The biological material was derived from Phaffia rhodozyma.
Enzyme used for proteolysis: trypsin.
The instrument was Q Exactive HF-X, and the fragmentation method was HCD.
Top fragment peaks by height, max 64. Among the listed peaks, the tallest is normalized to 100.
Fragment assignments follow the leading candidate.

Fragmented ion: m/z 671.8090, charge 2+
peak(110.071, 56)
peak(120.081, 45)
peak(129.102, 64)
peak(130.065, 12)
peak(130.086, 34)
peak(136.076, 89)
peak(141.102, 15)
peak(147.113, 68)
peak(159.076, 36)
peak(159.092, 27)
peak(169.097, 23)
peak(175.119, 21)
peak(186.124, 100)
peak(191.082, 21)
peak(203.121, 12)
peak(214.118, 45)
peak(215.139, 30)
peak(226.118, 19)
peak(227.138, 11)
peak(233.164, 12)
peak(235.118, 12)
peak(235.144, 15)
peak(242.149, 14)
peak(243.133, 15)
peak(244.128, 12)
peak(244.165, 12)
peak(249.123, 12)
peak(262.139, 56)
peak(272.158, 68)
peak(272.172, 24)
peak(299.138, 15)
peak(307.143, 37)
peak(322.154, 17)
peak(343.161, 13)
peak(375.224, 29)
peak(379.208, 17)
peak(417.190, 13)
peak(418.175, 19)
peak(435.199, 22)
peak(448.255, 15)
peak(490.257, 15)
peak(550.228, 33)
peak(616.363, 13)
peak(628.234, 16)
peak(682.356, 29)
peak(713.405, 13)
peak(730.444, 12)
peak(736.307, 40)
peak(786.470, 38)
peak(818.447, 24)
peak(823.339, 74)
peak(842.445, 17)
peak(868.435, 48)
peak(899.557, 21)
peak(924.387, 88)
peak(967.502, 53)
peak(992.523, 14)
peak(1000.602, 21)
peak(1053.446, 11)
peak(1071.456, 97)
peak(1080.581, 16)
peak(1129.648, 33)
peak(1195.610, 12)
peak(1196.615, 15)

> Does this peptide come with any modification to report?
Yes, list carbamidomethylation on C10.

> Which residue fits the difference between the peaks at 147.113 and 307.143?
The peaks are 160.030 apart, matching cysteine (C) with carbamidomethylation with residue mass 160.031.

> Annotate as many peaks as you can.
[(147.11, "y1 +K"), (307.14, "y2 +C[Carbamidomethyl]"), (435.20, "y3 +Q"), (550.23, "y4 +D"), (736.31, "y5 +W"), (823.34, "y6 +S"), (924.39, "y7 +T"), (1071.46, "y8 +F"), (159.08, "b2 +TG"), (272.16, "b3 +I"), (129.10, "y1-H2O"), (130.09, "y1-NH3"), (417.19, "y3-H2O"), (418.18, "y3-NH3"), (1053.45, "y8-H2O"), (244.17, "a3"), (120.08, "Imm-F"), (159.09, "Imm-W")]

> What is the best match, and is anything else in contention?
1. TGIFTSWDQC[Carbamidomethyl]K, probability 0.99
Further peaks fit a co-eluting peptide: NVETLGLVQIEK/2 at m/z 671.88, with b2 214.12, b3 343.16, y5 616.36, y7 786.47, y8 899.56, y9 1000.60, y10 1129.65